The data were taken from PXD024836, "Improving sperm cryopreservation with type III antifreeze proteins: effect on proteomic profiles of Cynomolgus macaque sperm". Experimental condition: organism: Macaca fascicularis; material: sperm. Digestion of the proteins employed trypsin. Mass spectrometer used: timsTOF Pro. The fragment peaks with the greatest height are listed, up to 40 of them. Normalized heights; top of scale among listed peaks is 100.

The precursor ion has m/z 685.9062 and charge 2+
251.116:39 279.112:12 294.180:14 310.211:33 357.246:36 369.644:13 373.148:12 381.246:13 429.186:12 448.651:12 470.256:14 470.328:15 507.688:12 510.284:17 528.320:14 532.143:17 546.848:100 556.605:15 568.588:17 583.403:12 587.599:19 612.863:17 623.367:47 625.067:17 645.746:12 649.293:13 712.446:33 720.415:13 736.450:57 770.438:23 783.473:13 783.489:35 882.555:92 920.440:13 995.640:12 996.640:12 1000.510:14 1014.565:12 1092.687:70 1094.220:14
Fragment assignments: [(357.246, "y3+"), (470.328, "y4+"), (583.403, "y5+"), (712.446, "y6+"), (783.489, "y7+"), (882.555, "y8+"), (995.640, "y9+"), (1092.687, "y10+"), (546.848, "y10++"), (279.112, "b2+"), (1014.565, "b9+"), (251.116, "a2+"), (310.211, "int. PIV"), (381.246, "int. PIVA"), (510.284, "int. PIVAE"), (623.367, "int. PIVAEL"), (996.640, "y9+ 13C")]
Peptide: FMPIVAELIPLK
Confidence: 99%
Share of listed intensity explained: 61%
Peptide ends: one end was not made by the enzyme
Stretches of unproven order: F1-M2, P10-K12